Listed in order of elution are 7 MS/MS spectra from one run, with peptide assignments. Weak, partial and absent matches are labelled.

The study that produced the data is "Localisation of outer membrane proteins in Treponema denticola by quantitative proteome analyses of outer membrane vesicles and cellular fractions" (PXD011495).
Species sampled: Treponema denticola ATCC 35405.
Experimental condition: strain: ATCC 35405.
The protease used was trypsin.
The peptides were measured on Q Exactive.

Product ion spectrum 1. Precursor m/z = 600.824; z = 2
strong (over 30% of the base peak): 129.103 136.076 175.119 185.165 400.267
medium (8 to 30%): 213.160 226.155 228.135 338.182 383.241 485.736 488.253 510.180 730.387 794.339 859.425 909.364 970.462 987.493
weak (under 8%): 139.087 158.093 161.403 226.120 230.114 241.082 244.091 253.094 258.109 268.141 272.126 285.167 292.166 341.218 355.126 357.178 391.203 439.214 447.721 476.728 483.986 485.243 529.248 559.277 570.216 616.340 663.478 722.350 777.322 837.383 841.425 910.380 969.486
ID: IVQENTDPKR with an M+1 precursor [99%]
Intensity explained: 56%; Cleavages seen: 6 of 9; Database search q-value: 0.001
Fragment annotation:
400.267 → y(3)
185.165 → a(2)
175.119 → y(1)
859.425 → y(7)
987.493 → y(8)
730.387 → y(6)
213.160 → b(2)
383.241 → y(3)-17
485.736 → y(8)-17^2
970.462 → y(8)-17
228.135 → int VQ
226.155 → int PK
258.109 → int QE
230.114 → int QE-28
485.243 → y(8)-18^2
158.093 → y(1)-17
341.218 → b(3)
969.486 → y(8)-18
616.340 → y(5)
841.425 → y(7)-18
357.178 → y(6)-17^2
244.091 → int EN

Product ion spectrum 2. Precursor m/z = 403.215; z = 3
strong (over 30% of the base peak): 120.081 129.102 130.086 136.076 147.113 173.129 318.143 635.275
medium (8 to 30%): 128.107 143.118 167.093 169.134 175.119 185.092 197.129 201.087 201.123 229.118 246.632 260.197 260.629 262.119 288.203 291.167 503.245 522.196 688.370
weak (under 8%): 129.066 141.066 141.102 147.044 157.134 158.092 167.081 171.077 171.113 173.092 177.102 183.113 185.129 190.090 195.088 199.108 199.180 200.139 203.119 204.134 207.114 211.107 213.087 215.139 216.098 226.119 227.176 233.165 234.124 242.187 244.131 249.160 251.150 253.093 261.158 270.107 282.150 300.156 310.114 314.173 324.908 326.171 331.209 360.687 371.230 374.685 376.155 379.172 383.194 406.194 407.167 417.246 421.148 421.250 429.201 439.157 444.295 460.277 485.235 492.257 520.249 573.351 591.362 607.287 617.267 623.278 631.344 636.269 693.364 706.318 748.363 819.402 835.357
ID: (+26)-LGEGHDIAEIK [90%]
Intensity explained: 40%; Cleavages seen: 9 of 10; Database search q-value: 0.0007
Fragment annotation:
129.102 → y(1)-18
147.113 → y(1)
130.086 → y(1)-17
318.143 → b(6)^2
635.275 → b(6)
260.197 → y(2)
197.129 → b(2)
169.134 → a(2)
260.629 → b(5)^2
310.114 → int GHD
242.187 → y(2)-18
460.277 → y(4)
374.685 → b(7)^2
520.249 → b(5)
748.363 → b(7)
492.257 → a(5)
371.230 → y(3)-18
819.402 → b(8)
314.173 → int IAE
607.287 → a(6)
326.171 → b(3)
383.194 → b(4)
439.157 → int EGHD
300.156 → int DIA
429.201 → int DIAE
617.267 → b(6)-18

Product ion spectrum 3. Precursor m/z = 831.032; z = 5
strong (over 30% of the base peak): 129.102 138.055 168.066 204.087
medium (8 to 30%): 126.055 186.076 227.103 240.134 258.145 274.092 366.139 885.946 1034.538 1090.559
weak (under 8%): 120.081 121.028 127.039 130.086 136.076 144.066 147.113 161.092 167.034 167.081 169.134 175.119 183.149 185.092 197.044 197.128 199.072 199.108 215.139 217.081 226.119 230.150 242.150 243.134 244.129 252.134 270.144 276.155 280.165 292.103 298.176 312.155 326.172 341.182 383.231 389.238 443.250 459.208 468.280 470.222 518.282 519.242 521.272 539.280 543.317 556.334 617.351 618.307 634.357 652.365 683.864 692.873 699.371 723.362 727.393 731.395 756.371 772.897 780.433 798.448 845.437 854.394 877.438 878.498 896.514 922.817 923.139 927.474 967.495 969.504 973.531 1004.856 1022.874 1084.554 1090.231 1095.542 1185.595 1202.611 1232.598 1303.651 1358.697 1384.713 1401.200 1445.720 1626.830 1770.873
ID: ESLEKPVISSDKAPTAAETKPSIPEVSGVNDKNIVNEEK with an M+1 precursor [99%]
Intensity explained: 35%; Cleavages seen: 20 of 38; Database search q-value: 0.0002
Fragment annotation:
129.102 → y(1)-18
885.946 → y(16)^2
1034.538 → y(19)^2
258.145 → y(2)-18
1090.559 → b(21)^2
519.242 → y(4)
312.155 → b(3)-18
147.113 → y(1)
1202.611 → y(10)
845.437 → y(7)
276.155 → y(2)
618.307 → y(5)
1445.720 → y(13)
270.144 → int APT
326.172 → int PEV
280.165 → int PSI-18
1185.595 → b(11)
459.208 → b(4)
252.134 → int APT-18
973.531 → y(8)
470.222 → int PTAAE
683.864 → b(13)-18^2
468.280 → int LEKP
723.362 → y(13)^2
1770.873 → y(16)
244.129 → int TAA
226.119 → int TAA-18
727.393 → b(21)^3
130.086 → y(1)-17
341.182 → int APTA
1358.697 → y(12)
217.081 → b(2)
692.873 → b(13)^2
298.176 → int PSI
877.438 → y(16)-17^2
199.072 → b(2)-18
772.897 → y(14)^2
1384.713 → b(13)
927.474 → b(18)^2
969.504 → b(19)-17^2
896.514 → b(8)
922.817 → y(26)^3
878.498 → b(8)-18
731.395 → y(6)

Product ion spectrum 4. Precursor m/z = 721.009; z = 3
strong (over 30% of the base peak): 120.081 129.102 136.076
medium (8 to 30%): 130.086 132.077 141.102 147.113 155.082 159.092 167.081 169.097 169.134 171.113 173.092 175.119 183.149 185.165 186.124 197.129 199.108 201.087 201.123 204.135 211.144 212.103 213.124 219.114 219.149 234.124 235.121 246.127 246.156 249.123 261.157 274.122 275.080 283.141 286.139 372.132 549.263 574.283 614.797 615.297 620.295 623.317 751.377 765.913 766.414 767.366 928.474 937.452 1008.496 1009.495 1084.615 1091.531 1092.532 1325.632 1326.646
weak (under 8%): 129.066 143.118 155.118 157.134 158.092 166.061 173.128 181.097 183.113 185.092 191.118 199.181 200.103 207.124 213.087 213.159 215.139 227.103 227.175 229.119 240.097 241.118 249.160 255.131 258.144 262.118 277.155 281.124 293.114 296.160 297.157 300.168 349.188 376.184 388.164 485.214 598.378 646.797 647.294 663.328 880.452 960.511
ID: APNC(cam)IITPHM(ox)AWQTFEAR with an M+2 precursor [80%] or APN(deam)C(cam)IITPHM(ox)AWQTFEAR with an M+1 precursor [10%]
The extra dalton could be deamidation or an isotope peak.
Fragment annotation for the first candidate:
120.081 → Imm-F
141.102 → a(2)
246.156 → y(2)
175.119 → y(1)
169.097 → b(2)
1092.532 → y(9)-64 13C
1009.495 → y(8) 13C
1008.496 → y(8)
1091.531 → y(9)-64
1326.646 → y(11)-64 13C
372.132 → int PNC(cam)
615.297 → y(10)-64^2 13C
623.317 → y(5)
159.092 → Imm-W
751.377 → y(6)
614.797 → y(10)-64^2
283.141 → b(3)
937.452 → y(7)
1325.632 → y(11)-64
388.164 → int NC(cam)I
647.294 → y(10)^2 13C
646.797 → y(10)^2
158.092 → y(1)-17

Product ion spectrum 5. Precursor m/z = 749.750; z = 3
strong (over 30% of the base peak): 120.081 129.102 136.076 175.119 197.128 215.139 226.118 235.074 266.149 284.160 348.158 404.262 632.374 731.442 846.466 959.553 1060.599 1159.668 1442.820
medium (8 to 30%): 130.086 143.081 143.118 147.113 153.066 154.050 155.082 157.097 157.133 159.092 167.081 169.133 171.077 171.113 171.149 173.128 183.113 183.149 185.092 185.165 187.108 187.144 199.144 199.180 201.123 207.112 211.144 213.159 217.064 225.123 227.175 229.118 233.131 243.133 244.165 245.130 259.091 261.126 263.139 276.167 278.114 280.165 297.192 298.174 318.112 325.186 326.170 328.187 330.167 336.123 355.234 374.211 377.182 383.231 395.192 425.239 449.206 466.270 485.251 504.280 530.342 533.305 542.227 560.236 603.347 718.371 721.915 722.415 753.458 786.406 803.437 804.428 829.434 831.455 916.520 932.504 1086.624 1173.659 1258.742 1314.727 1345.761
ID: ELTSM(ox)ILPSVVTLDVVETRK with an M+1 precursor [99%]
Intensity explained: 49%; Cleavages seen: 13 of 19; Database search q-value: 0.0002
Fragment annotation:
215.139 → a(2)
1060.599 → y(9)
129.102 → y(1)-18
846.466 → y(7)
1442.820 → y(13)
731.442 → y(6)
284.160 → int PSV
1159.668 → y(10)
266.149 → int PSV-18
632.374 → y(5)
959.553 → y(8)
404.262 → y(3)
348.158 → int SM(ox)I
243.133 → b(2)
147.113 → y(1)
722.415 → y(13)^2 13C
326.170 → b(3)-18
721.915 → y(13)^2
533.305 → y(4)
336.123 → int TSM(ox)
383.231 → int PSVV
225.123 → b(2)-18
130.086 → y(1)-17
449.206 → int LTSM(ox)
374.211 → int M(ox)IL
330.167 → int TLD
1345.761 → y(12)
328.187 → int LDV
786.406 → b(7)-18
560.236 → b(5)-18
280.165 → int LPS-18
318.112 → int TSM(ox)-18
298.174 → int LPS
1258.742 → y(11)
829.434 → y(7)-17

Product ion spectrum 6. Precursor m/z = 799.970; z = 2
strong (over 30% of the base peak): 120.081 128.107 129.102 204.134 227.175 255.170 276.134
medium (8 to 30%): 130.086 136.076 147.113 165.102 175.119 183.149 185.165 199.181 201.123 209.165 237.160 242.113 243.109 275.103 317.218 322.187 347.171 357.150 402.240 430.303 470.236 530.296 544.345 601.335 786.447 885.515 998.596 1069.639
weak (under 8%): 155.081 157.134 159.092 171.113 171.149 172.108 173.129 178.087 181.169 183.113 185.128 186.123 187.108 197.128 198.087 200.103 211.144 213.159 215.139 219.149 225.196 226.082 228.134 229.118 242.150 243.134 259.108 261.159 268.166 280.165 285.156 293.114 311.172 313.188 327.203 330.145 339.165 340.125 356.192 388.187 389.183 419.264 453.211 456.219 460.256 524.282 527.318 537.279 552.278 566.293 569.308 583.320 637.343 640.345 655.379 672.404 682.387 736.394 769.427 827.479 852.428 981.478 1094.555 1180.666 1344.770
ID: (ac)-LVFQALVNQNLLGK [85%]
Intensity explained: 70%; Cleavages seen: 12 of 13; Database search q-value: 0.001
Fragment annotation:
227.175 → a(2)
120.081 → Imm-F
128.107 → a(1)
255.170 → b(2)
276.134 → int FQ
129.102 → y(1)-18
204.134 → y(2)
601.335 → b(5)
347.171 → int FQA
786.447 → y(7)
317.218 → y(3)
237.160 → b(2)-18
885.515 → y(8)
147.113 → y(1)
470.236 → int NQNL
243.109 → int NQ
1069.639 → y(10)
998.596 → y(9)
357.150 → int NQN
530.296 → b(4)
430.303 → y(4)
402.240 → b(3)
544.345 → y(5)
130.086 → y(1)-17
185.165 → int LV-28
200.103 → int QA
185.128 → int AL
186.123 → y(2)-18
213.159 → int LV
356.192 → int QNL
228.134 → int NL
1344.770 → y(12)
769.427 → y(7)-17
655.379 → y(6)-17
672.404 → y(6)
157.134 → int AL-28
583.320 → b(5)-18
313.188 → int QAL
460.256 → int FQAL
187.108 → y(2)-17
171.113 → int LG
1180.666 → y(11)-17
327.203 → int LVN
172.108 → int QA-28
456.219 → int VNQN
527.318 → y(5)-17

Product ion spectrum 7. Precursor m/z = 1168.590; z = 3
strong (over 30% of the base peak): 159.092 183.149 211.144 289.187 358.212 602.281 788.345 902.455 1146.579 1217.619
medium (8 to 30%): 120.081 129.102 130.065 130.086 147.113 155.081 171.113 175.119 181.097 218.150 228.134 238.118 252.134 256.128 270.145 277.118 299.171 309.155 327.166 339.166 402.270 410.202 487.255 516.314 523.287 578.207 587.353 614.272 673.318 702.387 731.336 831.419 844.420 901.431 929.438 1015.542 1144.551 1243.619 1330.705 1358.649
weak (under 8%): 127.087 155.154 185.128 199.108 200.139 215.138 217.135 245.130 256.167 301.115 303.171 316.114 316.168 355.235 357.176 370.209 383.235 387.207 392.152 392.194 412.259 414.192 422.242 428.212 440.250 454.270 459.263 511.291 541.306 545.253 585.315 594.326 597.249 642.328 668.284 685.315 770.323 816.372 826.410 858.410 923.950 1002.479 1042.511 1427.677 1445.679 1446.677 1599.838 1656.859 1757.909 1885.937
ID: no peptide assigned